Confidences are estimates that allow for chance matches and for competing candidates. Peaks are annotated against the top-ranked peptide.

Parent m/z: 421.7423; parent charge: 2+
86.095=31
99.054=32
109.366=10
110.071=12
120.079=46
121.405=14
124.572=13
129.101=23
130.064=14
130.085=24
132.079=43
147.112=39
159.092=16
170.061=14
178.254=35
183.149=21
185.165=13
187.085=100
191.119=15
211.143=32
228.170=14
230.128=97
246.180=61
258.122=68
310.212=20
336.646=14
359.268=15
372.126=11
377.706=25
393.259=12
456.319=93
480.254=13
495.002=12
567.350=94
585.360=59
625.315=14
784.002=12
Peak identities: 147.11: y1 +K; 246.18: y2 +V; 359.27: y3 +I; 456.32: y4 +P; 585.36: y5 +E; 258.12: b2 +AW; 129.10: y1-H2O; 130.09: y1-NH3; 228.17: y2-H2O; 567.35: y5-H2O; 377.71: y6-NH3^2+; 230.13: a2; 183.15: internal PI-CO; 211.14: internal PI; 310.21: internal PIV; 86.10: imm. L/I; 159.09: imm. W
Peptide candidates: {"AWEPIVK": "99%"}
Formula: C41H63N9O10; Monoisotopic mass: 841.4698 Da; Error: +0.3 ppm; Backbone bonds with an ion: 5 of 6; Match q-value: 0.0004; Neutral mass: 841.470 Da; Stretches of unproven order: A1-W2

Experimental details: Conditions of this sample: organism: Saccharomyces cerevisiae. The proteins had been digested by trypsin. Spectra were acquired by HCD fragmentation.